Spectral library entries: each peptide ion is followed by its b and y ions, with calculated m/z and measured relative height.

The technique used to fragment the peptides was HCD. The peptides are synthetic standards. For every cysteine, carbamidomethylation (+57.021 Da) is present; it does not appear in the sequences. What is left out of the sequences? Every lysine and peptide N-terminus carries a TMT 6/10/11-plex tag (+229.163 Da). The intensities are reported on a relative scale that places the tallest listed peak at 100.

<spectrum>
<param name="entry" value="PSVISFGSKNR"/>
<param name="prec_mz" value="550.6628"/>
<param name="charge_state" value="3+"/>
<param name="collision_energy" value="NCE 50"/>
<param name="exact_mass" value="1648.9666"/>
<mzs>175.119 289.162 367.230 414.255 512.790 513.323 626.407 646.420 713.440 790.473 860.508 937.542 1024.574 1137.658 1323.758</mzs>
<intensities>92 12 3 100 5 78 20 4 15 8 3 6 15 7 3</intensities>
<label>"y(1)" "y(2)" "y(4) 2+" "b(2)" "y(7) 2+" "b(3)" "b(4)" "y(3)" "b(5)" "y(5)" "b(6)" "y(6)" "y(7)" "y(8)" "y(10)"</label>
</spectrum>

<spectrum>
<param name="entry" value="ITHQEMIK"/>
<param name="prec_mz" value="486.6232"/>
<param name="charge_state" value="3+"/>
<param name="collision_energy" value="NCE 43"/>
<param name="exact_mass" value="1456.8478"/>
<mzs>291.184 343.254 355.213 375.225 376.276 419.735 444.302 489.360 581.361 620.400 709.419 749.443 838.462 877.501</mzs>
<intensities>22 63 39 1 98 23 100 52 53 34 2 14 2 3</intensities>
<label>"b(3) 2+" "b(1)" "b(4) 2+" "y(4) 2+" "y(1)" "b(5) 2+" "b(2)" "y(2)" "b(3)" "y(3)" "b(4)" "y(4)" "b(5)" "y(5)"</label>
</spectrum>

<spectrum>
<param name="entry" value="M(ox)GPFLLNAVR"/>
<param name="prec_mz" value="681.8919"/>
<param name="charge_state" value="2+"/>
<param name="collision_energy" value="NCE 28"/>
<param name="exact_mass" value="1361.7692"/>
<mzs>175.119 274.187 345.224 377.206 434.227 459.267 572.352 678.348 685.436 791.432 904.516 929.557 986.578 1018.559 1089.596 1188.665</mzs>
<intensities>100 7 6 60 20 9 12 17 11 31 17 29 81 11 16 41</intensities>
<label>"y(1)" "y(2)" "y(3)" "b(1)" "b(2)" "y(4)" "y(5)" "b(4)" "y(6)" "b(5)" "b(6)" "y(8)" "y(9)" "b(7)" "b(8)" "b(9)"</label>
</spectrum>

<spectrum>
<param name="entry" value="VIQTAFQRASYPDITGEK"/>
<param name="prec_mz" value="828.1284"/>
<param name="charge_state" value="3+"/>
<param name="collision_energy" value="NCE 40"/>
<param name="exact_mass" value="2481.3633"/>
<mzs>329.239 376.276 442.323 505.318 562.340 570.381 587.351 663.387 666.385 671.429 742.466 747.917 776.472 853.957 889.534 891.498 988.551 989.533 1017.593 1077.573 1151.615 1238.647 1309.684</mzs>
<intensities>100 87 36 13 35 29 11 43 3 27 44 6 41 32 22 8 38 24 11 11 6 8 8</intensities>
<label>"b(1)" "y(1)" "b(2)" "y(2)" "y(3)" "b(3)" "b(8) 2+" "y(4)" "b(10) 2+" "b(4)" "b(5)" "b(11) 2+" "y(5)" "b(13) 2+" "b(6)" "y(6)" "y(7)" "b(16) 2+" "b(7)" "y(17) 2+" "y(8)" "y(9)" "y(10)"</label>
</spectrum>

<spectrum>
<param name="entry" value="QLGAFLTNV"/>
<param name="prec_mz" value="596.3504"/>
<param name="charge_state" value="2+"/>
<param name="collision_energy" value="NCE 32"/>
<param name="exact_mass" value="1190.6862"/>
<mzs>118.086 232.129 333.177 358.229 446.261 471.313 528.334 599.371 746.440 859.524 960.572 1074.615</mzs>
<intensities>2 23 8 6 1 7 9 64 100 38 18 3</intensities>
<label>"y(1)" "y(2)" "y(3)" "b(1)" "y(4)" "b(2)" "b(3)" "b(4)" "b(5)" "b(6)" "b(7)" "b(8)"</label>
</spectrum>

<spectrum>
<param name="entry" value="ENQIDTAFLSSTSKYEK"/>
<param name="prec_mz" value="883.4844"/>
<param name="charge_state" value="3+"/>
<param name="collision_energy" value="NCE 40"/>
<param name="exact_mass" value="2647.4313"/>
<mzs>359.213 376.276 473.256 505.318 556.839 601.314 607.363 650.879 668.382 694.395 714.398 750.937 824.472 829.425 910.514 930.473 968.027 991.036 1001.510 1024.569 1025.640 1112.672 1137.089 1145.620 1148.578 1213.719 1261.663 1300.751 1387.783 1500.867 1647.936</mzs>
<intensities>44 100 37 26 7 86 10 11 39 14 35 13 6 91 12 36 7 6 49 5 9 17 5 6 36 12 13 15 24 11 5</intensities>
<label>"b(1)" "y(1)" "b(2)" "y(2)" "y(5) 2+" "b(3)" "y(6) 2+" "y(7) 2+" "y(3)" "y(8) 2+" "b(4)" "y(9) 2+" "y(10) 2+" "b(5)" "y(12) 2+" "b(6)" "y(13) 2+" "b(14) 2+" "b(7)" "y(14) 2+" "y(4)" "y(5)" "b(16) 2+" "y(16) 2+" "b(8)" "y(6)" "b(9)" "y(7)" "y(8)" "y(9)" "y(10)"</label>
</spectrum>

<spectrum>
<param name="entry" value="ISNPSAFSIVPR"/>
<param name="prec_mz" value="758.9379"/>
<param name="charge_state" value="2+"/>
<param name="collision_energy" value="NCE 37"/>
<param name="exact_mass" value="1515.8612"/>
<mzs>175.119 272.172 343.254 371.240 430.286 484.324 544.329 571.356 641.382 718.425 728.414 789.462 799.451 876.494 946.520 973.547 1033.552 1087.589 1146.636 1174.621 1245.704</mzs>
<intensities>18 48 75 12 37 6 58 9 4 10 20 10 41 11 20 81 46 27 19 100 15</intensities>
<label>"y(1)" "y(2)" "b(1)" "y(3)" "b(2)" "y(4)" "b(3)" "y(5)" "b(4)" "y(6)" "b(5)" "y(7)" "b(6)" "y(8)" "b(7)" "y(9)" "b(8)" "y(10)" "b(9)" "y(11)" "b(10)"</label>
</spectrum>

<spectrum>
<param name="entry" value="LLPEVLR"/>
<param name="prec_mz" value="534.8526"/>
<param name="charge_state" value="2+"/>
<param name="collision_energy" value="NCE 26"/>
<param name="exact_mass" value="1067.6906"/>
<mzs>175.119 288.203 343.254 387.271 456.338 516.314 613.367 682.434 726.451</mzs>
<intensities>100 4 28 38 36 13 33 39 22</intensities>
<label>"y(1)" "y(2)" "b(1)" "y(3)" "b(2)" "y(4)" "y(5)" "b(4)" "y(6)"</label>
</spectrum>

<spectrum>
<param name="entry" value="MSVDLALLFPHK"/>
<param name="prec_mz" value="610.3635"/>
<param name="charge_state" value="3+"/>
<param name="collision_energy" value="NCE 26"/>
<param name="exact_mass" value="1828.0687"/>
<mzs>257.171 305.697 376.276 379.232 435.774 492.316 513.335 584.376 662.338 727.407 734.940 757.456 775.422 846.459 870.540 959.543 1072.627 1219.696</mzs>
<intensities>15 100 12 32 9 4 20 9 10 5 3 40 10 75 13 88 62 46</intensities>
<label>"y(2) 2+" "y(3) 2+" "y(1)" "y(4) 2+" "y(5) 2+" "y(6) 2+" "y(2)" "y(8) 2+" "b(4)" "b(11) 2+" "y(11) 2+" "y(4)" "b(5)" "b(6)" "y(5)" "b(7)" "b(8)" "b(9)"</label>
</spectrum>

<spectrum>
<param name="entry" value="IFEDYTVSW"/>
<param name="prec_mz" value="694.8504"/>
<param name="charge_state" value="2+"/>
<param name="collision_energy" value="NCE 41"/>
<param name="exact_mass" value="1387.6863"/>
<mzs>205.097 292.129 343.254 490.323 619.365 734.392 897.456 998.503</mzs>
<intensities>34 23 29 16 19 100 21 11</intensities>
<label>"y(1)" "y(2)" "b(1)" "b(2)" "b(3)" "b(4)" "b(5)" "b(6)"</label>
</spectrum>

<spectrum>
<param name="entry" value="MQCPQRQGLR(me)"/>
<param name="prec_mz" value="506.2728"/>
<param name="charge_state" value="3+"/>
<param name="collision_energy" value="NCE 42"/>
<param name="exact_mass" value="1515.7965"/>
<mzs>189.135 302.219 322.204 359.240 361.211 434.759 487.299 489.269 515.760 578.804 579.789 608.300 649.300 664.842 874.411</mzs>
<intensities>100 5 5 19 49 9 24 71 7 12 11 20 45 9 9</intensities>
<label>"y(1)" "y(2)" "y(5) 2+" "y(3)" "b(1)" "y(7) 2+" "y(4)" "b(2)" "b(6) 2+" "y(9) 2+" "b(7) 2+" "b(8) 2+" "b(3)" "b(9) 2+" "b(5)"</label>
</spectrum>

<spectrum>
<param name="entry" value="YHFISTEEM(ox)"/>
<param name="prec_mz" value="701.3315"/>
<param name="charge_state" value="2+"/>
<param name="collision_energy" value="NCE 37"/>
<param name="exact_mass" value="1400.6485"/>
<mzs>166.053 295.096 393.234 395.726 439.242 489.766 530.292 554.287 618.809 677.361 790.445 877.477 978.525 1107.567 1236.610</mzs>
<intensities>33 7 24 12 8 2 100 2 1 82 32 13 4 6 2</intensities>
<label>"y(1)" "y(2)" "b(1)" "b(4) 2+" "b(5) 2+" "b(6) 2+" "b(2)" "b(7) 2+" "b(8) 2+" "b(3)" "b(4)" "b(5)" "b(6)" "b(7)" "b(8)"</label>
</spectrum>

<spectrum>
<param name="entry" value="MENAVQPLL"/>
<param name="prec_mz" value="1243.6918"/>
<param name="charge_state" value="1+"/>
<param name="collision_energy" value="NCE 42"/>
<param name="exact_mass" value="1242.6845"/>
<mzs>245.186 342.239 361.211 490.253 604.296 675.333 774.402 902.460</mzs>
<intensities>3 1 32 51 100 55 10 3</intensities>
<label>"y(2)" "y(3)" "b(1)" "b(2)" "b(3)" "b(4)" "b(5)" "b(6)"</label>
</spectrum>

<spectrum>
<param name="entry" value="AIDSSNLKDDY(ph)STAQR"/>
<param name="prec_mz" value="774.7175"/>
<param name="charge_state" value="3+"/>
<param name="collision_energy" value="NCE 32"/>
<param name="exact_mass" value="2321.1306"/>
<mzs>175.119 301.207 303.178 374.215 414.291 475.262 529.318 562.294 616.350 644.387 696.822 701.901 703.382 753.364 759.414 805.324 810.385 817.425 853.901 880.929 897.417 920.351 924.445 930.509 954.931 974.969 1010.487 1011.473 1035.378 1074.517</mzs>
<intensities>42 23 13 11 13 4 61 4 6 37 11 67 5 13 100 40 5 10 4 8 51 23 6 5 9 6 11 16 10 31</intensities>
<label>"y(1)" "b(1)" "y(2)" "y(3)" "b(2)" "y(4)" "b(3)" "y(5)" "b(4)" "b(8) 2+" "y(9) 2+" "b(9) 2+" "b(5)" "y(10) 2+" "b(10) 2+" "y(6)" "y(11) 2+" "b(6)" "y(12) 2+" "b(11) 2+" "y(13) 2+" "y(7)" "b(12) 2+" "b(7)" "y(14) 2+" "b(13) 2+" "b(14) 2+" "y(15) 2+" "y(8)" "b(15) 2+"</label>
</spectrum>